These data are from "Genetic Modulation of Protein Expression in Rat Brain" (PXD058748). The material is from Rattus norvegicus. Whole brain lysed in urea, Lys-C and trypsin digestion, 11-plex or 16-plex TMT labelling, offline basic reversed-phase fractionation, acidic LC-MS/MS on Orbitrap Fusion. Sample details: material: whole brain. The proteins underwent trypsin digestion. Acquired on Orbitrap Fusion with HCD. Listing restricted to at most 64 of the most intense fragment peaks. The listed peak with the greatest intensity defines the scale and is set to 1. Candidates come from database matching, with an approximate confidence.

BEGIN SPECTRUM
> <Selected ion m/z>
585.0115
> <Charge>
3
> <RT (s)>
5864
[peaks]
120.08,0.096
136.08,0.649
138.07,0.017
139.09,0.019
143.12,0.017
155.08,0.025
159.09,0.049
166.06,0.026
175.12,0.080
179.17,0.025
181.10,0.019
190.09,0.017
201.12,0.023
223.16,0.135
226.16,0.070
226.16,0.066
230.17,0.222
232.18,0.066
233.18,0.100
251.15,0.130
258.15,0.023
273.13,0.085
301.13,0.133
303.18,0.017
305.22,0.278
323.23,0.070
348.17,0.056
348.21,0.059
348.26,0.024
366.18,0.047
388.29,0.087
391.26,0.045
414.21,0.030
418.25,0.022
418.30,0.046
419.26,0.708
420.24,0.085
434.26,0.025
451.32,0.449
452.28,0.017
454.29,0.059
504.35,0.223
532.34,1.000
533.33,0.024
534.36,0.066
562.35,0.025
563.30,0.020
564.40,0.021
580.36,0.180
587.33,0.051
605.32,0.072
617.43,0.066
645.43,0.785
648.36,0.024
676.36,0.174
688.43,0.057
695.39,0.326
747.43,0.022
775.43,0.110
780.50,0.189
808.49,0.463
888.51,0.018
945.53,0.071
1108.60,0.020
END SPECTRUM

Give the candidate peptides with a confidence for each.
[+304.2071]-NILYHLDEK[+304.2071]
Match confidence: 99%

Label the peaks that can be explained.
136.08 [imm Y], 223.16 [int. HL-CO], 226.16 [y1 2+], 251.15 [int. HL], 273.13 [int. YH-CO], 301.13 [int. YH], 305.22 [whole tag], 366.18 [int. HLD], 391.26 [a1], 414.21 [int. LYH], 419.26 [b1], 451.32 [y1], 504.35 [a2], 532.34 [b2], 562.35 [y2-H2O], 580.36 [y2], 587.33 [b7 2+], 617.43 [a3], 645.43 [b3], 695.39 [y3], 780.50 [a4], 808.49 [b4], 1108.60 [y6]

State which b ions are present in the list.
b1, b2, b3, b4 and b7.